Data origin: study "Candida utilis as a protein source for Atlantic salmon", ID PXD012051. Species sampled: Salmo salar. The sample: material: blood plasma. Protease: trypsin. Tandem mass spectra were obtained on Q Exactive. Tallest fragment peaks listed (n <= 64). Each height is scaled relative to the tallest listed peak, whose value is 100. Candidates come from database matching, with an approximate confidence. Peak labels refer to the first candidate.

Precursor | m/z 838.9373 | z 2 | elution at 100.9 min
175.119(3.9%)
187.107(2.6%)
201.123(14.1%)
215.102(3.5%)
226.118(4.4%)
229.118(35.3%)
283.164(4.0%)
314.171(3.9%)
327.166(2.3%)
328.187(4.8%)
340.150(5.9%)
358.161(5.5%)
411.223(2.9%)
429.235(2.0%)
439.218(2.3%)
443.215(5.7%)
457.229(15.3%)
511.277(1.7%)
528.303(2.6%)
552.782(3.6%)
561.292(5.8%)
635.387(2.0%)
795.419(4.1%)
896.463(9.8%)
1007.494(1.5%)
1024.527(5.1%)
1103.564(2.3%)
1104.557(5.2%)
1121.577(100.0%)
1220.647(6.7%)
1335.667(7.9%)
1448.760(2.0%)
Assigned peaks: 175.119 y1; 635.387 y5; 795.419 y6; 896.463 y7; 1024.527 y8; 1121.577 y9; 561.292 y9++; 1220.647 y10; 1335.667 y11; 1448.760 y12; 229.118 b2; 457.229 b4; 1007.494 y8-NH3; 1103.564 y9-H2O; 1104.557 y9-NH3; 552.782 y9-NH3++; 439.218 b4-H2O; 201.123 a2; 429.235 a4; 187.107 internal-DV-CO; 215.102 internal-DV; 226.118 internal-PQ; 327.166 internal-PQT; 328.187 internal-IDV; 340.150 internal-EID-H2O; 358.161 internal-EID
Possible sequences:
#1 VEIDVPQTC[+57.0215]SFILR | secure
Modified residues: carbamidomethylation on C9; Chemical formula: C74H121N19O23S; Mass error: -0.2 ppm; Intensity explained: 93%; From protein: Apolipoprotein B-100 (LOC106571178, A0A1S3M854); Position in protein: 72-85; Protein's organism: Salmo salar; Observed mass: 1675.860 Da